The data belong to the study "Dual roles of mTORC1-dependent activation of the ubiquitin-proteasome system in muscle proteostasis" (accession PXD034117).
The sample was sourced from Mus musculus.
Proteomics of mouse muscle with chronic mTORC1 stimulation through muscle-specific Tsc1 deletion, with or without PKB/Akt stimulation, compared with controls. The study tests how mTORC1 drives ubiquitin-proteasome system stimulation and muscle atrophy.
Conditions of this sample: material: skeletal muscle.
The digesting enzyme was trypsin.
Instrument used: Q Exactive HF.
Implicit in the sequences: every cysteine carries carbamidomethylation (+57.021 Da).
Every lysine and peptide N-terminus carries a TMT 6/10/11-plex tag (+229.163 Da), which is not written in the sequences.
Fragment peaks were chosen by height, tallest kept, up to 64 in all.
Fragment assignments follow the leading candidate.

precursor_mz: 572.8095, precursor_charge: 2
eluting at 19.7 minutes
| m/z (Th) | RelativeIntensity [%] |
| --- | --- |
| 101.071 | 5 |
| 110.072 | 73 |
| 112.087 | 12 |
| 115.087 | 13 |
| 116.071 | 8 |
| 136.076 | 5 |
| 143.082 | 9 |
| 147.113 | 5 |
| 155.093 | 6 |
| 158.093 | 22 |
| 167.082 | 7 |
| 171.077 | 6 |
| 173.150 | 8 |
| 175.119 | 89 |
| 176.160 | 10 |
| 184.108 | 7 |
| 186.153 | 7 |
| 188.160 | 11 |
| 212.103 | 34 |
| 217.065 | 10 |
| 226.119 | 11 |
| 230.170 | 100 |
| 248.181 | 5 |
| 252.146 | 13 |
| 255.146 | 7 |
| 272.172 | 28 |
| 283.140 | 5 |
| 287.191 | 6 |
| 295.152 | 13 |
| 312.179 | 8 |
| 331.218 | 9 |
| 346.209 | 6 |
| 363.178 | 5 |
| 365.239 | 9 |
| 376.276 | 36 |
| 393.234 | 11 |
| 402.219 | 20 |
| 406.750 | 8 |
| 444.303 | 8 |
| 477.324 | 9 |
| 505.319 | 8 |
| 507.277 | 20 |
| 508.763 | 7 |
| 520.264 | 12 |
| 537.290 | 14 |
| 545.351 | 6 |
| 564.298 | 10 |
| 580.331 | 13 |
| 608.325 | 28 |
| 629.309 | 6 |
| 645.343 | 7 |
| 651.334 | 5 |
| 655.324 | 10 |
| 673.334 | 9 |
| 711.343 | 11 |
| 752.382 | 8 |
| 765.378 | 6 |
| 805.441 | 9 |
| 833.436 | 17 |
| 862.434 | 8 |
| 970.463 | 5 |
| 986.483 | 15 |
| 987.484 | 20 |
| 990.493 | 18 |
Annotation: 175.12: y(1), 312.18: y(2), 537.29: y(4), 752.38: y(6), 393.23: b(1), 507.28: b(2), 608.33: b(3), 833.44: b(5), 158.09: y(1)-NH3, 295.15: y(2)-NH3, 520.26: y(4)-NH3, 365.24: a(1), 580.33: a(3), 805.44: a(5), 564.30: precursor-NH3++, 363.18: int. PQH, 101.07: imm. Q, 110.07: imm. H, 112.09: imm. R-NH3, 136.08: imm. Y, 230.17: cleaved tag
Peptide candidates:
1. YNTPQHR - 98%
Molecular formula: C47[13C]4H78N15[15N]O14 | Calculated monoisotopic mass: 1143.5988 Da | Intensity explained: 52% | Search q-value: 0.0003 | Protein match: DnaJ homolog subfamily C member 28 (Dnajc28, Q8VCE1) | Protein's organism: Mus musculus | Measured neutral mass: 1143.604 Da | Order not fixed by the main ion series: P4-Q5